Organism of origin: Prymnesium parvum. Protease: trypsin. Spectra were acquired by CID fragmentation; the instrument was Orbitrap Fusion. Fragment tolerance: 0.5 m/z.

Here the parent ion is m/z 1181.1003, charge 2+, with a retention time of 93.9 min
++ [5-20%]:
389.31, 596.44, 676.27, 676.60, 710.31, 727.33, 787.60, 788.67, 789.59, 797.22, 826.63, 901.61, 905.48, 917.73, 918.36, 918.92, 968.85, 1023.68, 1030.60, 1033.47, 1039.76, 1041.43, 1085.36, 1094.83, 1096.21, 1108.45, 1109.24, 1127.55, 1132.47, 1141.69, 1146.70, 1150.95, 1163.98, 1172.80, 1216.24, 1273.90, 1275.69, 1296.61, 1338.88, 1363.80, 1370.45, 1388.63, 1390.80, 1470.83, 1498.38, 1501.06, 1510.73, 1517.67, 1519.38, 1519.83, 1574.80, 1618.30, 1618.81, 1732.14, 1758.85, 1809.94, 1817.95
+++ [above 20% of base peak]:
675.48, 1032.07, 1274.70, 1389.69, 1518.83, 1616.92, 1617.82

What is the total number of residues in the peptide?
22 residues.

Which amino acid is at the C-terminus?
Lysine (K)

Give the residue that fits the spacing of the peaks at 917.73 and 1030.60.
Observed difference: 112.87. Matching residue: leucine or isoleucine (L/I). Residue mass: 113.08.

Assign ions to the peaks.
389.31 y3+; 675.48 y6+; 788.67 y7+; 917.73 y8+; 1030.60 y9+; 1273.90 y11+; 1388.63 y12+; 1517.67 y13+; 1616.92 y14+; 1096.21 y20++; 1141.69 y10-NH3+; 727.33 b8-H2O+; 826.63 b9-H2O+

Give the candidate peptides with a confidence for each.
GLETGSSLVEDDQLELASKLEK
Chance of being right: 0.99

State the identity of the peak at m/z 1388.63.
m/z 1388.63 = y12+; the last 12 residues (DDQLELASKLEK), charge 1+.

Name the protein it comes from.
Phosphoglycerate kinase (AB1Y20_022475, A0AB34JJ34), residues 318 to 339.

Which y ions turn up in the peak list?
y3, y6, y7, y8, y9, y11, y12, y13, y14 and y20.